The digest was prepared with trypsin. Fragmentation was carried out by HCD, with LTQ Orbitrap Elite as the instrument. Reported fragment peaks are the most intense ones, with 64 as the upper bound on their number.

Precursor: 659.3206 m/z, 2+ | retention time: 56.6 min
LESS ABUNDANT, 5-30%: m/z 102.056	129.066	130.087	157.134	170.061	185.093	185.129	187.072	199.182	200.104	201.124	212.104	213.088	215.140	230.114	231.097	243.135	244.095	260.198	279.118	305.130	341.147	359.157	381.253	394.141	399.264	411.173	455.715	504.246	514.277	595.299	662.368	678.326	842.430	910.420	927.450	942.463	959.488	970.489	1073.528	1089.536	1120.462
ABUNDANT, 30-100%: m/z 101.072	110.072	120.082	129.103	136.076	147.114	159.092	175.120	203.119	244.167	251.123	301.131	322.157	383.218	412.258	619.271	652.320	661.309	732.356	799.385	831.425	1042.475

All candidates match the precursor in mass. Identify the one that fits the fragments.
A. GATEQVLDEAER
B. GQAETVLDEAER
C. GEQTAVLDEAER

The answer is A, GATEQVLDEAER. The b and y ions that match come to 9 for A, 5 for B and 6 for C.

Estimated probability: 99%
What each peak is: a2 101.072, Imm-E 102.056, b2 129.066, y1 175.120, b3-H2O 212.104, b3 230.114, b4-H2O 341.147, b4 359.157, y4 504.246, y5 619.271, y6 732.356, y7 831.425, y8-NH3 942.463, y8 959.488